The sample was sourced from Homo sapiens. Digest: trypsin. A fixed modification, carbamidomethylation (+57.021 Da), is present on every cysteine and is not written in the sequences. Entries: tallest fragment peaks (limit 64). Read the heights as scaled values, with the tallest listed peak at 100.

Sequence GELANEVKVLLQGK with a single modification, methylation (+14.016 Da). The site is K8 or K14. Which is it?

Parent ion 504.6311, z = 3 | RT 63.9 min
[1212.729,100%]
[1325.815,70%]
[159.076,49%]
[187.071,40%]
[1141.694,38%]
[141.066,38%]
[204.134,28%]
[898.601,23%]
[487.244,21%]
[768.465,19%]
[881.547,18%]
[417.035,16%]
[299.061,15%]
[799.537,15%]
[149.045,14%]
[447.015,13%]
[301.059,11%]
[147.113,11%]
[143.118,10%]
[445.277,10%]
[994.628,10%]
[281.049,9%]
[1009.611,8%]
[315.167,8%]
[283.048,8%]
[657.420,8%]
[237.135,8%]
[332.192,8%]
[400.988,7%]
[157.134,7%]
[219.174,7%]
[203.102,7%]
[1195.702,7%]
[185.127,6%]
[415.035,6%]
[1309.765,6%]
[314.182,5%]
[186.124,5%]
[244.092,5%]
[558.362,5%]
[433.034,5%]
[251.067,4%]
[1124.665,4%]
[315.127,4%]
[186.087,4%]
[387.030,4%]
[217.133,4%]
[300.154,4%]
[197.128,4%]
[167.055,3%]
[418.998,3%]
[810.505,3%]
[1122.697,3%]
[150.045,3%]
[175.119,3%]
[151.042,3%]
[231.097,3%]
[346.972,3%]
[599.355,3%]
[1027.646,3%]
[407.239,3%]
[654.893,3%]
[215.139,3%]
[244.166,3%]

Supporting ion data: y(1)+ at 147.113, y(2)+ at 204.134 and y(4)+ at 445.277. Fit: K8, not K14. The modification resides on K8; written in full, GELANEVK(me)VLLQGK.

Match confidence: 0.90
Assignments: y(1)+ (147.113) | y(2)+ (204.134) | y(3)+ (332.192) | y(4)+ (445.277) | y(5)+ (558.362) | y(6)+ (657.420) | y(7)+ (799.537) | y(8)+ (898.601) | y(9)+ (1027.646) | y(10)+ (1141.694) | y(11)+ (1212.729) | y(12)+ (1325.815) | b(2)+ (187.071) | b(3)+ (300.154) | y(2)-H2O+ (186.124) | y(3)-H2O+ (314.182) | y(3)-NH3+ (315.167) | y(10)-NH3+ (1124.665) | y(11)-NH3+ (1195.702) | y(12)-NH3++ (654.893) | a(2)+ (159.076) | int LA-CO (157.134) | int LA (185.127) | int AN (186.087) | int NE (244.092) | int ANE (315.127)